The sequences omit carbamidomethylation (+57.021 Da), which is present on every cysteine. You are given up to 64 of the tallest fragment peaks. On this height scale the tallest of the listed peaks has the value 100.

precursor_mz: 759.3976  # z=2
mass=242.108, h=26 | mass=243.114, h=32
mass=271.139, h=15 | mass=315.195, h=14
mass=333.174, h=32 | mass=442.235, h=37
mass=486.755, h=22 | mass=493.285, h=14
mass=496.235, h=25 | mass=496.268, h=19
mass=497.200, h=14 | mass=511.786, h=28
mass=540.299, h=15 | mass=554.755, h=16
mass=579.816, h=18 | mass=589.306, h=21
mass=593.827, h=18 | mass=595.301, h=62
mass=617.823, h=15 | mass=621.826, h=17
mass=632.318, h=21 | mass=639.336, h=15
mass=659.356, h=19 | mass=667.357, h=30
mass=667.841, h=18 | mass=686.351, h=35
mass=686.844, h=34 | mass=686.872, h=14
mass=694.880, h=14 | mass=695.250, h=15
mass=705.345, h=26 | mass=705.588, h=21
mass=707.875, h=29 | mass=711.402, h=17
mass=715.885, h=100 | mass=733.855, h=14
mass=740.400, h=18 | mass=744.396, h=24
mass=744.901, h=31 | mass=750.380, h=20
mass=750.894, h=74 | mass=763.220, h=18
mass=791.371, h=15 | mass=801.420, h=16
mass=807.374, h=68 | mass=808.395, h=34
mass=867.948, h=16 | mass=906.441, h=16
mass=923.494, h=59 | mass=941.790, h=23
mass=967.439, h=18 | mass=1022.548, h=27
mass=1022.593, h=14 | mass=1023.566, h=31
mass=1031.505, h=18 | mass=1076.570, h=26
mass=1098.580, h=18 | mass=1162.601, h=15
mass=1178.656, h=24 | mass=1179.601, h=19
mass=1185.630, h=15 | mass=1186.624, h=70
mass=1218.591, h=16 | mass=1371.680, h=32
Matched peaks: 333.174 (y3); 442.235 (b5); 496.235 (y4); 511.786 (b10^2); 589.306 (y10^2); 595.301 (y5); 621.826 (b12^2); 667.357 (y12^2); 686.351 (b13^2); 711.402 (b7); 715.885 (y13^2); 750.894 (p-NH3^2); 807.374 (y7); 923.494 (b9); 1022.548 (b10); 1076.570 (y9); 1185.630 (b11); 1371.680 (b13)
Matches:
- SPGVTLRPDVYGEK (0.99)
Modified residues: none | Theoretical neutral mass: 1516.7886 Da | Precursor error: -5.2 ppm | Matched intensity: 43% | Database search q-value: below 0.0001 | From protein: Potassium-transporting ATPase subunit beta (ATP4B, P51164) | Residues: 79-92 | Species: Homo sapiens | Precursor neutral mass: 1516.781 Da

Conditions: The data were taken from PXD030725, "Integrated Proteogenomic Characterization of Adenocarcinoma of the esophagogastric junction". Taxon: Homo sapiens. enzyme=trypsin. Note that the instrument was autoflex.